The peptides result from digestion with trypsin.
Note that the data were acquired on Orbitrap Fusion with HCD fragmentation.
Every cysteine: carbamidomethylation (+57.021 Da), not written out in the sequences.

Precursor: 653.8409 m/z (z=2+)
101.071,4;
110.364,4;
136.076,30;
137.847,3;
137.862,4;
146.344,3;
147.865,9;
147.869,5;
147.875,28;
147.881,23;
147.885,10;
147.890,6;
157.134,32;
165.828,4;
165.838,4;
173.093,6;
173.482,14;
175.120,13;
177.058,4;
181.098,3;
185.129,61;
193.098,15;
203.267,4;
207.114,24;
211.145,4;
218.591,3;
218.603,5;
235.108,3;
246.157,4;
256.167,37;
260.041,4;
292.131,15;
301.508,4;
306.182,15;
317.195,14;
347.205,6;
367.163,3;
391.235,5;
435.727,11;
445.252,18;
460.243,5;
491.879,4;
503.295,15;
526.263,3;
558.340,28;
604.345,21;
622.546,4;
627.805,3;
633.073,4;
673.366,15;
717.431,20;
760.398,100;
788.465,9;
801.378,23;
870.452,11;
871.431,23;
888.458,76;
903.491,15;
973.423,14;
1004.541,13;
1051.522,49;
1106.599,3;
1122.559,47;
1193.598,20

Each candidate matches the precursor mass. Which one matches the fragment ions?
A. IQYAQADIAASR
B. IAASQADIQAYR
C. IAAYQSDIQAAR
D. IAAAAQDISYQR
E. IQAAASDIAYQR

IAAYQSDIQAAR, candidate C.

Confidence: 0.99
Peaks accounted for: {"imm Q": 101.071, "imm Y": 136.076, "a2": 157.134, "y1": 175.120, "b2": 185.129, "int. AY-28": 207.114, "int. AY": 235.108, "y2": 246.157, "b3": 256.167, "int. YQ": 292.131, "y3": 317.195, "y8-18^2": 435.727, "y4": 445.252, "y9^2": 526.263, "y5": 558.340, "y6": 673.366, "y7": 760.398, "y8-18": 870.452, "y8-17": 871.431, "y8": 888.458, "y9": 1051.522, "y10": 1122.559, "y11": 1193.598}
Another precursor seems to contribute: EATTDALTGVATR/2 at m/z 653.34, with y3 347.205, y5 503.295, y6 604.345, y7 717.431, y8 788.465, y9 903.491, y10 1004.541